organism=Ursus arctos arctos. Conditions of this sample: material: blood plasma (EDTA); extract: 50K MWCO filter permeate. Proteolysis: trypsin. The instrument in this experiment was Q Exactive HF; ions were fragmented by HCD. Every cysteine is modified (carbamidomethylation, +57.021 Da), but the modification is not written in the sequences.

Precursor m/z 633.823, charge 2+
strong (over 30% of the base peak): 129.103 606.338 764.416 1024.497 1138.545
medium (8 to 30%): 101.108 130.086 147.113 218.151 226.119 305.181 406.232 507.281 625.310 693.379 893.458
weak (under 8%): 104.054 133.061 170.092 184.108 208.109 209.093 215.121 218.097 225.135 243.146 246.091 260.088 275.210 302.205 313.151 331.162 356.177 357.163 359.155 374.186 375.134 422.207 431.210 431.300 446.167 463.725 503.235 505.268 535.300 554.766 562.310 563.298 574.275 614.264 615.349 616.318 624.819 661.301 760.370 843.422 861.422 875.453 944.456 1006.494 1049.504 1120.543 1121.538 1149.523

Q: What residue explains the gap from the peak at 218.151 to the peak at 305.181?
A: The gap is 87.030, which matches serine (S), residue mass 87.032.

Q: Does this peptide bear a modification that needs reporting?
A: Modifications to report: none.

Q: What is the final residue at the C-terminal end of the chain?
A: That is lysine (K).

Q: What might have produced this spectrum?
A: KNMEASVTTSAK
Certainty: 99%

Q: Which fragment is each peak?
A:
  147.113 y1
  218.151 y2
  305.181 y3
  406.232 y4
  507.281 y5
  606.338 y6
  693.379 y7
  764.416 y8
  893.458 y9
  1024.497 y10
  1138.545 y11
  243.146 b2
  374.186 b3
  503.235 b4
  574.275 b5
  661.301 b6
  760.370 b7
  861.422 b8
  431.210 b8 2+
  1049.504 b10
  1120.543 b11
  129.103 y1-H2O
  130.086 y1-NH3
  875.453 y9-H2O
  1006.494 y10-H2O
  225.135 b2-H2O
  226.119 b2-NH3
  356.177 b3-H2O
  357.163 b3-NH3
  422.207 b8-H2O 2+
  944.456 b9-H2O
  101.108 a1
  624.819 parent-H2O 2+
  625.310 parent-NH3 2+
  218.097 internal NM-CO
  246.091 internal NM
  375.134 internal NME
  104.054 imm M
  1121.538 b11 M+1

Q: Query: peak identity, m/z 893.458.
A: For m/z 893.458, the assignment is y9: the last 9 residues (EASVTTSAK), charge 1+.

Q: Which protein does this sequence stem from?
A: Apolipoprotein B (APOB, A0A452SJS0, Ursus americanus), residues 3283 to 3294 (other genes whose proteins hold it: 2).

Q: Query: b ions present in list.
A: b2, b3, b4, b5, b6, b7, b8, b10 and b11.

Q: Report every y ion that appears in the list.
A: y1, y2, y3, y4, y5, y6, y7, y8, y9, y10 and y11.